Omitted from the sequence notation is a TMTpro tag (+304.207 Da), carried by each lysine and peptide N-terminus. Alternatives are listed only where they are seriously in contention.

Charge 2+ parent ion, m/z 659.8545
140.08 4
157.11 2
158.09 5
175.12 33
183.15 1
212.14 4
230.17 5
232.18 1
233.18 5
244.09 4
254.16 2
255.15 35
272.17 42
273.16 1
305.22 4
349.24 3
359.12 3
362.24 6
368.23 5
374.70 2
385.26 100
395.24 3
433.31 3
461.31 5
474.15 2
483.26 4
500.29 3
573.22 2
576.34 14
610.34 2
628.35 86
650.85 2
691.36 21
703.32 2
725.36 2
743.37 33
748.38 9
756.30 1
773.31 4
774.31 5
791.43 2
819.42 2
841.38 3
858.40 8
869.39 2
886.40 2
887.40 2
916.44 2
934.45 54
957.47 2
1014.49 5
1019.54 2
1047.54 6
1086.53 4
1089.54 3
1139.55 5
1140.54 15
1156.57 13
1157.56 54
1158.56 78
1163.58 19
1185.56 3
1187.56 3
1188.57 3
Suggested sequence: GVDDGADIPR [99%]
Precursor mass error: +7.2 ppm
Matched intensity: 66%
Cleavages seen: 9 of 9
Source protein: IQ motif and SEC7 domain-containing protein 3 (Iqsec3, Q3TES0)
Taxon: Mus musculus
Neutral mass: 1317.694 Da
Order not fixed by the main ion series: none
Assigned peaks: 175.12 y1; 272.17 y2; 385.26 y3; 500.29 y4; 628.35 y6; 743.37 y7; 858.40 y8; 957.47 y9; 362.24 b1; 461.31 b2; 576.34 b3; 691.36 b4; 748.38 b5; 819.42 b6; 934.45 b7; 1047.54 b8; 157.11 y1-H2O; 158.09 y1-NH3; 254.16 y2-H2O; 255.15 y2-NH3; 368.23 y3-NH3; 483.26 y4-NH3; 610.34 y6-H2O; 725.36 y7-H2O; 841.38 y8-NH3; 916.44 b7-H2O; 433.31 a2; 791.43 a6; 1019.54 a8; 650.85 prec-H2O 2+; 244.09 int(DGA); 359.12 int(DDGA); 305.22 intact tag

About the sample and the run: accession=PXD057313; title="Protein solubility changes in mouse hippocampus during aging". Material from Mus musculus was analysed. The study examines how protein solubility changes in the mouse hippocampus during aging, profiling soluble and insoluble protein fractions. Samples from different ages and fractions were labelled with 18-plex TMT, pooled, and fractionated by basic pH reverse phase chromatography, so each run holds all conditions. Recorded for this sample: run type: fraction series; material: hippocampus; fraction: 12. The peptides result from digestion with trypsin. Instrument: Orbitrap Exploris 480 (fragmentation by HCD).